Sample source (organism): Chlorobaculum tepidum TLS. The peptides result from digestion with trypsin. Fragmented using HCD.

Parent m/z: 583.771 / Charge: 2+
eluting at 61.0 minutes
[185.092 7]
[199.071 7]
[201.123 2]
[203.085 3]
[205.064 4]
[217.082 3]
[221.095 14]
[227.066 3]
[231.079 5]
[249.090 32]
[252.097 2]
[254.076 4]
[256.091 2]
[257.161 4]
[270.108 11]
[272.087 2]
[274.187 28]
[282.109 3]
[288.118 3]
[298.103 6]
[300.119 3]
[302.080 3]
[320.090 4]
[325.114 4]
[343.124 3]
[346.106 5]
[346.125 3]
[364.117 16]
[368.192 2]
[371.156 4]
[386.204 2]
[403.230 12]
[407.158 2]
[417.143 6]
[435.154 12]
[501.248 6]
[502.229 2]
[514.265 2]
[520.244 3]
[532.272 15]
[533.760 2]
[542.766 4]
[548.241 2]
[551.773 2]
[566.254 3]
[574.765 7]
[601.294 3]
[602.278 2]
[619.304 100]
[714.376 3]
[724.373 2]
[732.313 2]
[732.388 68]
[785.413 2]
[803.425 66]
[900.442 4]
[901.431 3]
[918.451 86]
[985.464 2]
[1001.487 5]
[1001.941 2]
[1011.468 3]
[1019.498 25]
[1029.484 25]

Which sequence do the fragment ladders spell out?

Precursor m/z = 583.771, charge = 2+, neutral mass = 1165.527 Da.

The y ions, taken from the C-terminus, build up from water plus a proton (19.018):
y2 274.187: +255.169 = maybe R + V; order not shown
y3 403.230: +129.043 = E
y4 532.272: +129.042 = E
y5 619.304: +87.032 = S
y6 732.388: +113.084 = L/I
y7 803.425: +71.037 = A
y8 918.451: +115.026 = D
y9 1019.498: +101.047 = T
End of the y ladder to MH+: 147.04 = M(+15.99)

b ladder as read from the N-terminus, with a proton (1.007) as the base:
b2 249.090: +248.083 = maybe M(+15.99) + T; order not shown
b3 364.117: +115.027 = D
b4 435.154: +71.037 = A
b5 548.241: +113.087 = L/I

Putting the steps together: M[Oxidation]TDALSEE{255.169}. This is not a full sequence. Mass does not tell L from I, so L stands for either.

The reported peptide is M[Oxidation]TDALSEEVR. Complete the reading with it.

VR accounts for the 255.169 gap (calc. 255.170).
Its calculated mass is 1165.529 Da, and the precursor gives 1165.527.

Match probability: 99%
Peaks accounted for: 274.19 = y(2), 403.23 = y(3), 532.27 = y(4), 619.30 = y(5), 732.39 = y(6), 803.43 = y(7), 918.45 = y(8), 1019.50 = y(9), 249.09 = b(2), 364.12 = b(3), 435.15 = b(4), 548.24 = b(5), 257.16 = y(2)-NH3, 386.20 = y(3)-NH3, 514.27 = y(4)-H2O, 601.29 = y(5)-H2O, 602.28 = y(5)-NH3, 714.38 = y(6)-H2O, 785.41 = y(7)-H2O, 900.44 = y(8)-H2O, 901.43 = y(8)-NH3, 1001.49 = y(9)-H2O, 501.25 = y(9)-H2O(2+), 185.09 = b(2)-CH4SO, 231.08 = b(2)-H2O, 300.12 = b(3)-CH4SO, 346.11 = b(3)-H2O, 371.16 = b(4)-CH4SO, 417.14 = b(4)-H2O, 221.10 = a(2), 407.16 = a(4), 520.24 = a(5), 551.77 = precursor-CH4SO(2+), 574.77 = precursor-H2O(2+), 199.07 = internal TD-H2O, 201.12 = internal LS, 217.08 = internal TD, 270.11 = internal TDA-H2O, 288.12 = internal TDA, 346.13 = internal SEE